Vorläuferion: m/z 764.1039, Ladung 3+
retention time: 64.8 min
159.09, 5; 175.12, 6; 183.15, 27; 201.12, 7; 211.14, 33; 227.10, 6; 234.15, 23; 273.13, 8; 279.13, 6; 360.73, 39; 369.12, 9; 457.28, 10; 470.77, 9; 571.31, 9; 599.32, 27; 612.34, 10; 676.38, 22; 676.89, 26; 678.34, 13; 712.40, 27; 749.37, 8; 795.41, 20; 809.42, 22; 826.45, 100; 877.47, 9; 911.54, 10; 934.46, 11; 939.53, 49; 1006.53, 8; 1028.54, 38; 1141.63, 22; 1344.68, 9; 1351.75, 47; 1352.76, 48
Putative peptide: KEGGLGGINIPLLSDLTHQISK
Probability correct: 0.90
Alternative assignments: none close
Share of listed intensity explained: 77%
Bonds covered: 8 of 21
Observed mass: 2289.290 Da
Order not fixed by the main ion series: K1-G7, P11-L12, S14-T17, H18-I20, S21-K22
What each peak is: int. IP-CO 183.15, int. LS 201.12, int. IP 211.14, y2 234.15, y4-H2O 457.28, y10++ 571.31, b7 599.32, y5 612.34, y12++ 676.38, y12++ isotope 676.89, b8 712.40, b9-NH3 809.42, b9 826.45, a10 911.54, b10 939.53, y9 1028.54, y10 1141.63, y12 1351.75, y12 isotope 1352.76

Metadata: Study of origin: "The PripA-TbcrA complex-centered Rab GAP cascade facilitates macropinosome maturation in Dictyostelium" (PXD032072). The sample was prepared from Dictyostelium discoideum. Cleavage enzyme: trypsin. The fragmentation method was HCD, and the measurements were made on Q Exactive.